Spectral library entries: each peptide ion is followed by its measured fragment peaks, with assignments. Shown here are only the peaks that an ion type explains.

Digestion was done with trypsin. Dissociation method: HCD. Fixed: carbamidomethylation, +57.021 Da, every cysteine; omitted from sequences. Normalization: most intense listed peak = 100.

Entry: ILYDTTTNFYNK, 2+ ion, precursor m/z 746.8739
199.181  100.0 = a2, 216.096  2.4 = internal TN, 217.083  2.5 = internal DT, 227.176  46.6 = b2,
249.160  12.7 = internal LY-28, 251.106  3.9 = internal YD-28, 261.157  14.8 = y2, 277.154  3.7 = internal LY,
279.099  9.2 = internal YD, 380.147  4.1 = internal YDT, 392.184  4.6 = internal LYD, 424.223  13.5 = y3,
571.286  12.5 = y4, 685.333  10.1 = y5, 738.362  3.0 = precursor-17(2+), 786.376  12.7 = y6,
887.428  15.6 = y7, 988.472  27.6 = y8, 1103.505  32.4 = y9, 1248.564  4.9 = y10-18,
1249.568  6.3 = y10-18 iso1, 1266.567  48.2 = y10, 1379.652  9.7 = y11
Certainty: 99%